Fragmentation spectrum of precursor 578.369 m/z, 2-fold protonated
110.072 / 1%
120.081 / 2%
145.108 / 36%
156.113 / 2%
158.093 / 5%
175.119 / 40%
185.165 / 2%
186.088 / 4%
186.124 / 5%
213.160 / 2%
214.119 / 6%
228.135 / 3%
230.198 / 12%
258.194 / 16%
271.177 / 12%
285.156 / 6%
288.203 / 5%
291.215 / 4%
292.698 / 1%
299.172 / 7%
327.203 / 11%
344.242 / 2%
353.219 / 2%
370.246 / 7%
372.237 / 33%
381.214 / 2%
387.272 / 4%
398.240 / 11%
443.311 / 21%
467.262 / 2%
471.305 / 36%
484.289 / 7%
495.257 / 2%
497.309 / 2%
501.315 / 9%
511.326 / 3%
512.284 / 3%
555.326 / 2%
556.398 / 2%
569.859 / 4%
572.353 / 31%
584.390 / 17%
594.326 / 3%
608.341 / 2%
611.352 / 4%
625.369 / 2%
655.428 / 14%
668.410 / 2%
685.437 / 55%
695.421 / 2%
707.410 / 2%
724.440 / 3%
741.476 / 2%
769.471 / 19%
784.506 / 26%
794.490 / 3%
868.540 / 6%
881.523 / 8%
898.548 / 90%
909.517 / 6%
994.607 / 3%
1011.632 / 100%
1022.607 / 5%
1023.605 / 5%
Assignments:
- y1+ +R, 175.119
- y2+ +I, 288.203
- y3+ +V, 387.272
- y4+ +N, 501.315
- y5+ +A, 572.353
- y6+ +L, 685.437
- y7+ +V, 784.506
- y8+ +N, 898.548
- b1+ +[+144.1021]-L, 258.194
- b2+ +N, 372.237
- b3+ +V, 471.305
- b4+ +L, 584.390
- b5+ +A, 655.428
- b6+ +N, 769.471
- b7+ +V, 868.540
- y1-NH3+, 158.093
- y2-NH3+, 271.177
- y3-NH3+, 370.246
- y4-NH3+, 484.289
- y5-NH3+, 555.326
- y6-NH3+, 668.410
- y8-NH3+, 881.523
- a1+, 230.198
- a2+, 344.242
- a3+, 443.311
- a4+, 556.398
- a6+, 741.476
- prec-NH3++, 569.859
- internal VL-CO, 185.165
- internal AN, 186.088
- internal NV-CO, 186.124
- internal VL, 213.160
- internal NV, 214.119
- internal ANV, 285.156
- internal LAN, 299.172
- internal NVL, 327.203
- internal NVLA, 398.240
- cleaved tag, 145.108
Best candidate: [+144.1021]-LNVLANVIR, probability 0.99
PTMs: an iTRAQ 4-plex tag on the N-terminus; Molecular formula: C49[13C]3H94N15[15N]O13; Calculated mass: 1154.7257 Da; Cleavages seen: 8 of 8; Residues the ladder does not order: none

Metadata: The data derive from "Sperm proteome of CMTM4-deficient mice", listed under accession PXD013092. Species sampled: Mus musculus. Sample details: material: sperm; itraq mix: Cmtm4 knockout and wild type. Protein digestion was performed with trypsin. Data acquired on Q Exactive.